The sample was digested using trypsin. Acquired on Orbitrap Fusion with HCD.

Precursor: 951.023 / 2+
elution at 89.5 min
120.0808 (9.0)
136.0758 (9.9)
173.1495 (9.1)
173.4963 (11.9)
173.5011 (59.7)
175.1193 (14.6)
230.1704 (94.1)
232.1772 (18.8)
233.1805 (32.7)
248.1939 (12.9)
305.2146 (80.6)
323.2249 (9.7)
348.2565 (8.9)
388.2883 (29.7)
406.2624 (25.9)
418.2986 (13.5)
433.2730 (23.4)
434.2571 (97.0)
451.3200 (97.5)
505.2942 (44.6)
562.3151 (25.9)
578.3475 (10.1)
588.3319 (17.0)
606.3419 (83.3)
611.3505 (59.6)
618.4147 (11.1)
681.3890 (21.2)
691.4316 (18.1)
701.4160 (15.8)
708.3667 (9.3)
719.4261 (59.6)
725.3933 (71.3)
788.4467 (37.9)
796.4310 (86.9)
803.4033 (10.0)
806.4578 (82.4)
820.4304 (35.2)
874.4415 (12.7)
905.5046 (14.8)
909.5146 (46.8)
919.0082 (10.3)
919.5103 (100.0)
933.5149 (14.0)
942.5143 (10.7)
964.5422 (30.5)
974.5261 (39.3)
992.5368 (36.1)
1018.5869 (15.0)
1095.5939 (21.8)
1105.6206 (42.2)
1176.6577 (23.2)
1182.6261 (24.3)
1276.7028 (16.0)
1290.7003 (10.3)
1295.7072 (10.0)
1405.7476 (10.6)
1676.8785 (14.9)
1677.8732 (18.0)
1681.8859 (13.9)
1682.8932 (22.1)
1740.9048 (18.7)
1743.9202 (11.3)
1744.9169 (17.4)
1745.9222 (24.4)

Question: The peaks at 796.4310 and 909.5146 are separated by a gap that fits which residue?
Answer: A residue mass of 113.0841, that of leucine or isoleucine (L/I), matches the observed gap of 113.0836.

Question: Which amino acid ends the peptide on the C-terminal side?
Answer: K (lysine).

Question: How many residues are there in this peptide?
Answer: A total of 11 residues.

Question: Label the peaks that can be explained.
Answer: 451.32 [y1], 611.35 [y2], 725.39 [y3], 796.43 [y4], 909.51 [y5], 1095.59 [y6], 1182.63 [y7], 1295.71 [y8], 434.26 [b1], 505.29 [b2], 606.34 [b3], 719.43 [b4], 806.46 [b5], 992.54 [b6], 1105.62 [b7], 1176.66 [b8], 1290.70 [b9], 708.37 [y3-NH3], 588.33 [b3-H2O], 701.42 [b4-H2O], 788.45 [b5-H2O], 974.53 [b6-H2O], 406.26 [a1], 578.35 [a3], 691.43 [a4], 964.54 [a6], 942.51 [prec-NH3++], 305.21 [tag ion]

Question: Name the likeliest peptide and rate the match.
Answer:
1) [+304.2071]-EATLSWLANC[+57.0215]K[+304.2071]	confident

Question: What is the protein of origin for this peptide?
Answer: FRY microtubule binding protein (Fry, A0A096MKB4), residues 2834 to 2844.

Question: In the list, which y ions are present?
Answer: y1, y2, y3, y4, y5, y6, y7 and y8.

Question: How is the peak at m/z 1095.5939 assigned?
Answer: Identity of m/z 1095.5939: y6 - the last 6 residues (WLANCK), charge 1+.